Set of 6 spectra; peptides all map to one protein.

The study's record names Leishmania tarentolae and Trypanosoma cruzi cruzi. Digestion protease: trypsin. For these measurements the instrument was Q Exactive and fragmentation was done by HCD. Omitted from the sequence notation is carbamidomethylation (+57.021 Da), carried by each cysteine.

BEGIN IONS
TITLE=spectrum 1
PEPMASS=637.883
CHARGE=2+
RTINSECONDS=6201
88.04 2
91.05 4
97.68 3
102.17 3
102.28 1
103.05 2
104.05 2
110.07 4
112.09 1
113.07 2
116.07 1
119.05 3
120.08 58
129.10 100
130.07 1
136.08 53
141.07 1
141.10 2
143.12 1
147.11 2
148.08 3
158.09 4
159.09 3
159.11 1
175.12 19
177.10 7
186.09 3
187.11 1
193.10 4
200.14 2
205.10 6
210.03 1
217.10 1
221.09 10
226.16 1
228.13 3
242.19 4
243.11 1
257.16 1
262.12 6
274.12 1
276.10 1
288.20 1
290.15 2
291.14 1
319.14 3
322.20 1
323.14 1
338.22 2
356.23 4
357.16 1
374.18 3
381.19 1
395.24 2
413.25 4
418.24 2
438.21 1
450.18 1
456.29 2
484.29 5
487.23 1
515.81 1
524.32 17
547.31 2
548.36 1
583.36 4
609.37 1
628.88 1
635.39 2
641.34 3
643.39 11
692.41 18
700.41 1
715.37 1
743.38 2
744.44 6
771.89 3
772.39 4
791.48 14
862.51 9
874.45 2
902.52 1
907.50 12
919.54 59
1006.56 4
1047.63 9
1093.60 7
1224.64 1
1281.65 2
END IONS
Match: GGIKGAVGSFLLR (99%)
Explained peaks:
112.09 imm R-17
120.08 imm F
158.09 y1-17
175.12 y1
200.14 a3
228.13 b3
242.19 int IK
257.16 int KGA
288.20 y2
338.22 b4-18
356.23 b4
395.24 b5-18
413.25 b5
456.29 a6
484.29 b6
524.32 y10^2
548.36 y4
583.36 b7
609.37 y12^2
628.88 precursor-18^2
635.39 y5
692.41 y6
791.48 y7
862.51 y8
902.52 y9-17
919.54 y9
1047.63 y10
Looks chimeric with: YGFGGFGMSVYTPKKDR [z=3] - b2 221.09, y2 290.15, y3 418.24, y5 643.39, y6 744.44, y7 907.50, y8 1006.56, y9 1093.60, y10 1224.64

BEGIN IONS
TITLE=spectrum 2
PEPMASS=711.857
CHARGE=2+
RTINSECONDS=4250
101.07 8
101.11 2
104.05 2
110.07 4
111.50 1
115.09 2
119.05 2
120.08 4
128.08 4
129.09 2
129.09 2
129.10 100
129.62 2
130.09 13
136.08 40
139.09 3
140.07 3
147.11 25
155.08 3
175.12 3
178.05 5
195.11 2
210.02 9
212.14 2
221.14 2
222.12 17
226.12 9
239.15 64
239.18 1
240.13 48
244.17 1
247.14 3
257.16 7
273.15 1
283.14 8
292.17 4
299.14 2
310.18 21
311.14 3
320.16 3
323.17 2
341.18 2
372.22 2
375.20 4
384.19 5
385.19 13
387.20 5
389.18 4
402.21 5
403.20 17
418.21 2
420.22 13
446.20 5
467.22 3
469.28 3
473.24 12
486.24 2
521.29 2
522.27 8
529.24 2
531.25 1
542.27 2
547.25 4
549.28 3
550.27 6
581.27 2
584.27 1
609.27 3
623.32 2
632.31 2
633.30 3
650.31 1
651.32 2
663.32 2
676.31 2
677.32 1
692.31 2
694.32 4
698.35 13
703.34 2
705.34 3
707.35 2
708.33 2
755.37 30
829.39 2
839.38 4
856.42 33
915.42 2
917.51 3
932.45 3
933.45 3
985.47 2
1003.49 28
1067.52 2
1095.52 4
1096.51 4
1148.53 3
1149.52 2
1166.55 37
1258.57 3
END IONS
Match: QKYFTGPQYYK (99%)
Explained peaks:
101.07 a1
101.11 imm K
120.08 imm F
129.10 y1-18
130.09 y1-17
136.08 imm Y
147.11 y1
155.08 int GP
226.12 int PQ
239.15 b2-18
240.13 b2-17
257.16 b2
283.14 int GPQ
292.17 y2-18
310.18 y2
311.14 int YF
389.18 int PQY
402.21 b3-18
403.20 b3-17
420.22 b3
446.20 int GPQY
467.22 b8-17^2
473.24 y3
549.28 b4-18
550.27 b4-17
584.27 y4-17
651.32 b5-17
698.35 y5
703.34 precursor-17^2
707.35 b6-18
708.33 b6-17
755.37 y6
856.42 y7
932.45 b8-18
933.45 b8-17
985.47 y8-18
1003.49 y8
1095.52 b9-18
1096.51 b9-17
1148.53 y9-18
1149.52 y9-17
1166.55 y9

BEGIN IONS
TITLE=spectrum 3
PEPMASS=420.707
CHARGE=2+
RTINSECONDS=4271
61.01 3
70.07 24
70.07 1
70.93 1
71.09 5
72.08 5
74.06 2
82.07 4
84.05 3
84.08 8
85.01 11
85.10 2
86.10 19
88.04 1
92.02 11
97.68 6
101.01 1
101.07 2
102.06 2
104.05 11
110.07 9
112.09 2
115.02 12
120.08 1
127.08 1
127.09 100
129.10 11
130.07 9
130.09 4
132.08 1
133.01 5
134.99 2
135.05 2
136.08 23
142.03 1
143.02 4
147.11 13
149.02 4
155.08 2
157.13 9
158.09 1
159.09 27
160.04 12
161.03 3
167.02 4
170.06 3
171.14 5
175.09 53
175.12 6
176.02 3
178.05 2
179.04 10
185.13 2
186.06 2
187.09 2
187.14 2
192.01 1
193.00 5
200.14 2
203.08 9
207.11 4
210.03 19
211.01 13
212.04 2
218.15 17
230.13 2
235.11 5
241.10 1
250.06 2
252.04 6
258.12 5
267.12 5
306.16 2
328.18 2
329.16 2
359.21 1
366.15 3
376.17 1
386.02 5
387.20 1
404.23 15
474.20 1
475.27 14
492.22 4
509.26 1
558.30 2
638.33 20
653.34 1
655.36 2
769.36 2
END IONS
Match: AMYAWAK (99%)
Explained peaks:
84.08 imm K-17
104.05 imm M
129.10 y1-18
130.09 y1-17
136.08 imm Y
147.11 y1
159.09 imm W
175.09 a2
200.14 y2-18
203.08 b2
218.15 y2
329.16 int AWA
366.15 b3
387.20 y3-17
404.23 y3
475.27 y4
492.22 int YAWA
638.33 y5

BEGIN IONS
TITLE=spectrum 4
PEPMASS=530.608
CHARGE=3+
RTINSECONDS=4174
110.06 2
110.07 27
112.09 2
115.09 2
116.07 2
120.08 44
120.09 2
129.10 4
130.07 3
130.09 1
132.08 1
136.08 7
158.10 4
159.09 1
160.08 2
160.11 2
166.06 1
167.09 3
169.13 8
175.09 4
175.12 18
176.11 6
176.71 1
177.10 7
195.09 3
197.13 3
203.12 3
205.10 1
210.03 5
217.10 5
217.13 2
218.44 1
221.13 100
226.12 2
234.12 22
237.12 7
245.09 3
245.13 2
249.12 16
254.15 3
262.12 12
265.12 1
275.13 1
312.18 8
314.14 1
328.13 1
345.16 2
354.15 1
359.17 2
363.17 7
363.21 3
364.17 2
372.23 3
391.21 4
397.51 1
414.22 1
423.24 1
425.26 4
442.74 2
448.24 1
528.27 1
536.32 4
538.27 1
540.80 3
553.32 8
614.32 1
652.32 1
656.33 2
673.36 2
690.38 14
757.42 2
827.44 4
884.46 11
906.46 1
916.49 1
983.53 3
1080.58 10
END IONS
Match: TFNFPVGHHQLHR (99%)
Explained peaks:
110.07 imm H
112.09 imm R-17
120.08 imm F
158.10 y1-17
167.09 int GH-28
169.13 int PV-28
175.12 y1
195.09 int GH
197.13 int PV
217.13 int FP-28
221.13 a2
234.12 int FN-28
245.13 int FP
249.12 b2
254.15 int PVG
262.12 int FN
275.13 int HH
312.18 y2
345.16 b3-18
359.17 int NFP
363.17 b3
391.21 int PVGH
414.22 y6^2
425.26 y3
442.74 y7^2
528.27 int PVGHH
540.80 y9^2
553.32 y4
614.32 y10^2
656.33 int PVGHHQ
690.38 y5
827.44 y6
884.46 y7
983.53 y8
1080.58 y9

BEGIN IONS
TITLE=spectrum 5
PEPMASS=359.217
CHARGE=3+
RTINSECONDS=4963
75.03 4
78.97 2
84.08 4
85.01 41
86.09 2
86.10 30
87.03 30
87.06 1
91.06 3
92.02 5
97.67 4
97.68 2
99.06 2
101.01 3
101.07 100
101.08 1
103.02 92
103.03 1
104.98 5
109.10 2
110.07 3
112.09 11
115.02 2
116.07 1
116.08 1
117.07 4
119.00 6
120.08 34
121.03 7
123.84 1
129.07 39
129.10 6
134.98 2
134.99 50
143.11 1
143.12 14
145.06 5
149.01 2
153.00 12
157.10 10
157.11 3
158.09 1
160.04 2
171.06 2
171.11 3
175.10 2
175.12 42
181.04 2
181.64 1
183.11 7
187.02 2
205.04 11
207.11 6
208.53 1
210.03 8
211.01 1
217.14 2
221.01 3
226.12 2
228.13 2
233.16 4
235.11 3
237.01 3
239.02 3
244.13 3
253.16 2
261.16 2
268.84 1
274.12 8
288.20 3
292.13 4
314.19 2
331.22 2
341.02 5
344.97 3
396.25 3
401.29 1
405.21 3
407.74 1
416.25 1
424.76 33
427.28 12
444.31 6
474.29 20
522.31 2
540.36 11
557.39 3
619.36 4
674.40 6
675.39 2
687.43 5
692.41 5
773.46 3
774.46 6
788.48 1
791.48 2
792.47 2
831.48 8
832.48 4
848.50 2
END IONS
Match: GAVGSFLLRR (99%)
Explained peaks:
86.10 imm L/I
101.07 a2
112.09 imm R-17
117.07 int GS-28
120.08 imm F
129.07 b2
129.10 int VG-28
143.12 int AV-28
145.06 int GS
157.10 int VG
157.11 y1-18
158.09 y1-17
171.11 int AV
175.12 y1
207.11 int SF-28
226.12 int VGS-18
228.13 b3
233.16 int FL-28
235.11 int SF
244.13 int VGS
261.16 int FL
274.12 int GSF-18
292.13 int GSF
314.19 y2-17
331.22 y2
396.25 y6^2
405.21 int GSFL
424.76 y7^2
427.28 y3-17
444.31 y3
474.29 y8^2
540.36 y4-17
557.39 y4
687.43 y5-17
774.46 y6-17
831.48 y7-17

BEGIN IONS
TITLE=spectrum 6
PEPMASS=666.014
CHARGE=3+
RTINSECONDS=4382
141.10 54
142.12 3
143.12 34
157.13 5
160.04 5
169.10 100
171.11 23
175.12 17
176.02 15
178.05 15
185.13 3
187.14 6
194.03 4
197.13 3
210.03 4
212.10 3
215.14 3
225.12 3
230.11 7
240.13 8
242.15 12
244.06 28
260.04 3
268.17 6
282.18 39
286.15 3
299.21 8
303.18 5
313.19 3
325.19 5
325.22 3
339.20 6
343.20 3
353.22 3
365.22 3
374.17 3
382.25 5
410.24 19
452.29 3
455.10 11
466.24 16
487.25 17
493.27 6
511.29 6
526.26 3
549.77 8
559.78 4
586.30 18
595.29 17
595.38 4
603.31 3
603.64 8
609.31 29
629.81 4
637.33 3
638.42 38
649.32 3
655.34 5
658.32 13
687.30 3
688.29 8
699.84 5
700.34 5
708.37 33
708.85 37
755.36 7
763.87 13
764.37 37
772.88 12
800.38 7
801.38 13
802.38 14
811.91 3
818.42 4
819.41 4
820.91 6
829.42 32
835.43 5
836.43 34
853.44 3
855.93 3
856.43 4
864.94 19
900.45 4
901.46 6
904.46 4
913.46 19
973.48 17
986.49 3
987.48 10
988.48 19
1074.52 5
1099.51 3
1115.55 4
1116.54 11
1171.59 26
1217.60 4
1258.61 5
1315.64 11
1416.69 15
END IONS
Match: VAPALQTGSPTHQLEYQR (99%)
Explained peaks:
141.10 int AP-28
143.12 a2
157.13 int AL-28
169.10 int AP
171.11 b2
175.12 y1
185.13 int AL
212.10 int QT-18
230.11 int QT
240.13 int APA
242.15 int LQ
268.17 b3
282.18 int PAL
286.15 y2-17
303.18 y2
313.19 int ALQ
325.19 int LQT-18
339.20 b4
343.20 int LQT
353.22 int APAL
374.17 int QTGS
410.24 int PALQ
452.29 b5
466.24 y3
487.25 y7^2
511.29 int PALQT
586.30 y9^2
595.29 y4
609.31 y16^3
629.81 y10^2
649.32 y11-18^2
658.32 y11^2
699.84 y12-18^2
700.34 y12-17^2
708.37 y5
708.85 y12^2
763.87 y13-18^2
764.37 y13-17^2
772.88 y13^2
818.42 y6-18
819.41 y6-17
820.91 y14-17^2
829.42 y14^2
836.43 y6
855.93 y15-18^2
856.43 y15-18^2+i
864.94 y15^2
904.46 y16-18^2
913.46 y16^2
973.48 y7
1171.59 y9
1258.61 y10
1315.64 y11
1416.69 y12

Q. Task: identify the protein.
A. LIM zinc-binding domain-containing protein (LtaPh_1911800, A0A640KE94, Leishmania tarentolae).

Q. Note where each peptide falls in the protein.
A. GGIKGAVGSFLLR (2-14), GAVGSFLLRR (6-15), QKYFTGPQYYK (23-33), TFNFPVGHHQLHR (36-48), VAPALQTGSPTHQLEYQR (50-67), AMYAWAK (104-110).

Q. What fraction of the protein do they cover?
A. Together they cover 63 out of 168 residues (38%).